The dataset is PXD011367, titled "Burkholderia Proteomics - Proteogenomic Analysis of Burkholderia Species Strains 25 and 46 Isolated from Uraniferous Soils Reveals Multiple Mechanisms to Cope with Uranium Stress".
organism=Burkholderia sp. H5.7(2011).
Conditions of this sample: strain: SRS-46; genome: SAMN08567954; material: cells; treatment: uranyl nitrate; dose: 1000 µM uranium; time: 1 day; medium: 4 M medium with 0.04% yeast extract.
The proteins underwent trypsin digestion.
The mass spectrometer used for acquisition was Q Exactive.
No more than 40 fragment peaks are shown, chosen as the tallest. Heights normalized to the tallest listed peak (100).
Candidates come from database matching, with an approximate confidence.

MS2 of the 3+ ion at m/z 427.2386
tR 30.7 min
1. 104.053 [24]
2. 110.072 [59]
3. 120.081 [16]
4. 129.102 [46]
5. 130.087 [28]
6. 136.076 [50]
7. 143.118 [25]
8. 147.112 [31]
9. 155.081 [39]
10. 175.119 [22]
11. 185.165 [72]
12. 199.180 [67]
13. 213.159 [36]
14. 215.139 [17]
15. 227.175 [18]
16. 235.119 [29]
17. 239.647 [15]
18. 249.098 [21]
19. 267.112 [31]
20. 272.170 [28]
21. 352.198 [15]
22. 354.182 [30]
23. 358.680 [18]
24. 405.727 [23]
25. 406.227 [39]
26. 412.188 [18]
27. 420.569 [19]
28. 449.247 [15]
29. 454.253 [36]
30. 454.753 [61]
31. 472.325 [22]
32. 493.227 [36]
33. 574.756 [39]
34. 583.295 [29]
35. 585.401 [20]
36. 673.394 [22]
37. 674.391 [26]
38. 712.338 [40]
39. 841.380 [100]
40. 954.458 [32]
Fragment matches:
mz,ion
175.119,y1
272.170,y2
583.295,y5
712.338,y6
841.380,y7
954.458,y8
213.159,b2
412.188,y7-H2O++
185.165,a2
110.072,immonium H
Candidates, best first:
- VLIIEESSHPR: near certain
Mods: none
Elemental formula: C56H94N16O18
Monoisotopic mass: 1278.6932 Da
Precursor mass error: +0.6 ppm
Matched intensity: 33%
Bond coverage: 7 of 10
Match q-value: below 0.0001
Stretches of unproven order: V1-L2, S7-H9